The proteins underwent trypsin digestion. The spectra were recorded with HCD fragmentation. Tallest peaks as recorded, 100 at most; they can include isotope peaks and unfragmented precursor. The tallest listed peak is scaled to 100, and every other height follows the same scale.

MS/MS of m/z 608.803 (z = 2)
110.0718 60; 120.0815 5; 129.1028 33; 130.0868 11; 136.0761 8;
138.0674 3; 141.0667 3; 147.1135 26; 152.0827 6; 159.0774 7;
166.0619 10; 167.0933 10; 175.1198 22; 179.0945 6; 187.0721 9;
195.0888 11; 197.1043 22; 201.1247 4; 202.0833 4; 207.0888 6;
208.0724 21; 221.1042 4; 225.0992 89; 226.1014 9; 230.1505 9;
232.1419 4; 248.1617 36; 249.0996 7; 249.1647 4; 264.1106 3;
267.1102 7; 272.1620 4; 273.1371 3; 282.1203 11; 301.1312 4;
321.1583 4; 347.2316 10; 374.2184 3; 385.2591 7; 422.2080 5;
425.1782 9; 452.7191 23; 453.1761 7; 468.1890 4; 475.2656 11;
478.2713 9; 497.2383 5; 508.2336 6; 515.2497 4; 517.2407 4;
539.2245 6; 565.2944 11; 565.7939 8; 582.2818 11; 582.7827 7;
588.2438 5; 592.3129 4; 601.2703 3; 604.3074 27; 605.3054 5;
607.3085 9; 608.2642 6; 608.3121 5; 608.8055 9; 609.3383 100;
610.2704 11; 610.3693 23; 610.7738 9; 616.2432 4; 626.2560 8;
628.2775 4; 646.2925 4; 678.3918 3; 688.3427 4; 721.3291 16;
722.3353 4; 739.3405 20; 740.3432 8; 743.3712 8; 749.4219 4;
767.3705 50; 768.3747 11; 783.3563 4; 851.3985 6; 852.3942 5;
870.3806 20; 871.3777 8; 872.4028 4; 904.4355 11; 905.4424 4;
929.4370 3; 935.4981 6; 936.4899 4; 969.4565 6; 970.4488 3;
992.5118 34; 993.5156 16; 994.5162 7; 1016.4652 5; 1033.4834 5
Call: SHGGEASLMVTK (fair) or SHGGEASIMVTK (speculative)
Observed mass: 1215.591 Da
Fragment matches, assuming the first: immonium H = 110.0718 | y1-H2O = 129.1028 | y1-NH3 = 130.0868 | internal AS-H2O = 141.0667 | y1 = 147.1135 | internal AS = 159.0774 | internal HG-CO = 167.0933 | internal GE = 187.0721 | internal HG = 195.0888 | a2 = 197.1043 | internal SL = 201.1247 | b2-H2O = 207.0888 | b2 = 225.0992 | b2 iso1 = 226.1014 | y2-H2O = 230.1505 | y2 = 248.1617 | y2 iso1 = 249.1647 | b3-H2O = 264.1106 | internal ASL = 272.1620 | b3 = 282.1203 | y3 = 347.2316 | b5 = 468.1890 | y4 = 478.2713 | b6 = 539.2245 | y11²⁺ = 565.2944 | y11²⁺ iso1 = 565.7939 | precursor²⁺ = 608.8055 | b7 = 626.2560 | y6 = 678.3918 | b8-H2O = 721.3291 | b8-H2O iso1 = 722.3353 | b8 = 739.3405 | b8 iso1 = 740.3432 | y7 = 749.4219 | b9 = 870.3806 | b9 iso1 = 871.3777 | y9 = 935.4981 | b10 = 969.4565 | y10 = 992.5118 | y10 iso1 = 993.5156 | y10 iso2 = 994.5162